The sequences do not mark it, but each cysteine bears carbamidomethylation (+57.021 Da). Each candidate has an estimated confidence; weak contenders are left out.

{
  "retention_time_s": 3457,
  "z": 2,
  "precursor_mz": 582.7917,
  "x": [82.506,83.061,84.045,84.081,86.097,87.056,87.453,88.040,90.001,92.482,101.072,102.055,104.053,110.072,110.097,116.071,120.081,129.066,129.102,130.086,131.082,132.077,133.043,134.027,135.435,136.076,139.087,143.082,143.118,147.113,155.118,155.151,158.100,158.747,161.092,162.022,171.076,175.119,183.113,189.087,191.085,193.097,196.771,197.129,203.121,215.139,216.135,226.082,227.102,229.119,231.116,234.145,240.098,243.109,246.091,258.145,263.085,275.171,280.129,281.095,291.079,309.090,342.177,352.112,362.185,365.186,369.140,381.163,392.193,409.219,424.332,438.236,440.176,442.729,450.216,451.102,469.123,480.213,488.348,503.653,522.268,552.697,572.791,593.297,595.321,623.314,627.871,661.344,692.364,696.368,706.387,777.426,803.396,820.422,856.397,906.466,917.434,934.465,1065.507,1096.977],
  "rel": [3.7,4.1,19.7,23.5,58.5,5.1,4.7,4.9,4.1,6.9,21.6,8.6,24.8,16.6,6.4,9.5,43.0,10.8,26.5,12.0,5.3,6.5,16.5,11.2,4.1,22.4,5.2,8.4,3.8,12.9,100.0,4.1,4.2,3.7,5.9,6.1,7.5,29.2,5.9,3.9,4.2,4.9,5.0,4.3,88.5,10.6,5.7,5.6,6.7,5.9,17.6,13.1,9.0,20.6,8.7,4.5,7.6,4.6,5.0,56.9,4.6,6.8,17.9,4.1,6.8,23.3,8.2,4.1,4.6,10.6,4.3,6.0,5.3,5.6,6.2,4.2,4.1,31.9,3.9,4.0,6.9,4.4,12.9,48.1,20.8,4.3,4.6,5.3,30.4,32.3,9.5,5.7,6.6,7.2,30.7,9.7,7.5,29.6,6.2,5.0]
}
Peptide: VMNQVLDMSK [confident]
Elemental formula: C48H85N13O16S2
Calculated mass: 1163.5679 Da
Precursor mass error: +0.8 ppm
Cleavages seen: 9 of 9
Measured neutral mass: 1163.569 Da
Residues the ladder does not order: none
Fragment assignments: y1 at 147.113 | y2 at 234.145 | y3 at 365.186 | y4 at 480.213 | y5 at 593.297 | y6 at 692.364 | y7 at 820.422 | y8 at 934.465 | y9 at 1065.507 | b2 at 231.116 | y1-H2O at 129.102 | y1-NH3 at 130.086 | y2-H2O at 216.135 | y7-NH3 at 803.396 | y8-NH3 at 917.434 | a2 at 203.121 | NQV internal at 342.177 | imm. Q-NH3 at 84.045 | imm. K-NH3 at 84.081 | imm. L/I at 86.097 | imm. N at 87.056 | imm. D at 88.040 | imm. Q at 101.072 | imm. M at 104.053

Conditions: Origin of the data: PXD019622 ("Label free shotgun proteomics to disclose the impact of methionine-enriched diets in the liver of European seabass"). This sample is of Dicentrarchus labrax origin. Recorded for this sample: material: liver; time: 85 days of feeding. The enzyme used for digestion was trypsin. Source instrument: Q Exactive.